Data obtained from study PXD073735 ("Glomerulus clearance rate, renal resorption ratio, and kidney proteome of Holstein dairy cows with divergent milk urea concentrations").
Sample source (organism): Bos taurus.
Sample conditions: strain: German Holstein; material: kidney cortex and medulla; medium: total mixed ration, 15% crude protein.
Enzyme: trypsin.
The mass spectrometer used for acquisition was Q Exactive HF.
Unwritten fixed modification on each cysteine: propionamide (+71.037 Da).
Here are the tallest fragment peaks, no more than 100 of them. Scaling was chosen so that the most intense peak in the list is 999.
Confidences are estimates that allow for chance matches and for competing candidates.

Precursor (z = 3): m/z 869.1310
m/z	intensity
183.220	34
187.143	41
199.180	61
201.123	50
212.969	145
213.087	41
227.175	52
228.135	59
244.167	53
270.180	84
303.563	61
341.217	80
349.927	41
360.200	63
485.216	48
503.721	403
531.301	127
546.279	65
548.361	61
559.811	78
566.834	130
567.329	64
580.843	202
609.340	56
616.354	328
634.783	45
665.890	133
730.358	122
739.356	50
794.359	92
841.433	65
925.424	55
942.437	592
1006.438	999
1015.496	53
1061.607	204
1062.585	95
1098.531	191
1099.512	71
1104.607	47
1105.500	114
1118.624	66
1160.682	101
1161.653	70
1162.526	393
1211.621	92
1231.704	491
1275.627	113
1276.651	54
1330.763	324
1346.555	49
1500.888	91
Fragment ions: 199.180 a2; 201.123 internal SI; 213.087 internal PD; 227.175 b2; 270.180 internal VAV; 341.217 internal AVIG; 360.200 y3; 503.721 y8^2; 531.301 b10^2; 546.279 y4; 548.361 b5; 580.843 b11^2; 616.354 b12^2; 665.890 b13^2; 730.358 y6-CH4SO; 794.359 y6; 942.437 y8-CH4SO; 1006.438 y8; 1061.607 b10; 1098.531 y10-CH4SO; 1105.500 y9; 1160.682 b11; 1162.526 y10; 1211.621 y11-CH4SO; 1231.704 b12; 1275.627 y11; 1330.763 b13; 1500.888 b15
Peptide: LLLAHPSITDVAVIGVPDM[+15.9949]TWGQR
Conf.: 99%
PTMs: oxidation on M19; Error: -0.9 ppm; Intensity explained: 79%; Backbone bonds with an ion: 12 of 23; Source protein: Malonate--CoA ligase ACSF3, mitochondrial (ACSF3, Q58DN7); Taxon: Bos taurus; Measured neutral mass: 2604.371 Da